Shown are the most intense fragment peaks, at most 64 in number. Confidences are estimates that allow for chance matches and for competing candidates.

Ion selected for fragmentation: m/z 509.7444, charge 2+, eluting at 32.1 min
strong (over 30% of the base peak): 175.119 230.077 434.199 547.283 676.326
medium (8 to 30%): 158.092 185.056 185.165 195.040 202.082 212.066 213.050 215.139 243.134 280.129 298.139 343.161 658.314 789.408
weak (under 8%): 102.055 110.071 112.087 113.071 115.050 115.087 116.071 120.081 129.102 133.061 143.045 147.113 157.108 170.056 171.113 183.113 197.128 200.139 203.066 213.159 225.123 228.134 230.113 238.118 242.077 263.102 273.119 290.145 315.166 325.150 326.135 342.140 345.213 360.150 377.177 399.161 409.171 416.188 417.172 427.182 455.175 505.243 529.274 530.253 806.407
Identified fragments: 175.119 is y1 +R, 290.145 is y2 +D, 377.177 is y3 +S, 434.199 is y4 +G, 547.283 is y5 +L, 676.326 is y6 +E, 789.408 is y7 +L, 230.077 is b2 +DN, 343.161 is b3 +L, 157.108 is y1-H2O, 158.092 is y1-NH3, 273.119 is y2-NH3, 360.150 is y3-NH3, 416.188 is y4-H2O, 417.172 is y4-NH3, 529.274 is y5-H2O, 530.253 is y5-NH3, 658.314 is y6-H2O, 212.066 is b2-H2O, 213.050 is b2-NH3, 325.150 is b3-H2O, 326.135 is b3-NH3, 455.175 is b4-NH3, 202.082 is a2, 315.166 is a3, 171.113 is int(LG), 185.056 is int(SD-H2O), 200.139 is int(NL-CO), 203.066 is int(SD), 215.139 is int(LE-CO), 225.123 is int(LE-H2O), 228.134 is int(NL), 243.134 is int(LE), 102.055 is Imm-E, 112.087 is Imm-R-NH3
Putative IDs:
1) DNLELGSDR	secure
Mods: none
Formula: C40H67N13O18
Precursor error: +1.5 ppm
Intensity explained: 79%
Backbone bonds with an ion: 7 of 8
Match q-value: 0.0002

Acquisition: The specimen is from Synechococcus elongatus PCC 7942 = FACHB-805. Conditions of this sample: strain: PCC 7942; material: isolated thylakoid membranes; genotype: wild type; medium: BG11; treatment: growth light (40 µmol photons m-2 s-1); time: 14 days. Proteins were digested with trypsin. The instrument was Q Exactive.